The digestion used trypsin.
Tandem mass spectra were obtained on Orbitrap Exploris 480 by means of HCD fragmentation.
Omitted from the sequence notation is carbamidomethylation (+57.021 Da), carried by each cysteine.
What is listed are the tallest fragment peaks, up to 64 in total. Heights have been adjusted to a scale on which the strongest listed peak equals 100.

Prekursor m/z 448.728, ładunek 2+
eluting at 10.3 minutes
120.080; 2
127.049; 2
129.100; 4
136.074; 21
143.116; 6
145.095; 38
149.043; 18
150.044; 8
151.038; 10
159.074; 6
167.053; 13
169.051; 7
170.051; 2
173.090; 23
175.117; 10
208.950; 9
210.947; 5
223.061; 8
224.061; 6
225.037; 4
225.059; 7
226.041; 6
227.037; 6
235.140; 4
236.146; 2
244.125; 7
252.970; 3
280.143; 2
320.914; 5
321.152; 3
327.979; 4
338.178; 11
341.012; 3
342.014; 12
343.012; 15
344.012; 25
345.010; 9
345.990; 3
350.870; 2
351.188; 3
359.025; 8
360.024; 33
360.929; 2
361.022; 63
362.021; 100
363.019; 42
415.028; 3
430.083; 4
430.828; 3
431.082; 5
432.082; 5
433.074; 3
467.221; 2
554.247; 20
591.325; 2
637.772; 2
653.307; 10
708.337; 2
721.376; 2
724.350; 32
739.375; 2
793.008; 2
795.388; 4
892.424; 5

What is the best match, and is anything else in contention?
TAAVSEYR (strong) or TAAVTDYR (very weak)
Another sequence also explains some of the peaks.

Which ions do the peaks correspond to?
175.117: y1+, 338.178: y2+, 467.221: y3+, 554.247: y4+, 653.307: y5+, 724.350: y6+, 795.388: y7+, 173.090: b2+, 244.125: b3+, 321.152: y2-NH3+, 145.095: a2+, 136.074: immonium Y

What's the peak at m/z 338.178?
The peak at m/z 338.178 belongs to y2+, i.e. the last 2 residues (YR), charge 1+.

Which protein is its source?
26S proteasome regulatory subunit 10B homolog A (RPT4A, Q9SEI3), residues 12 to 19.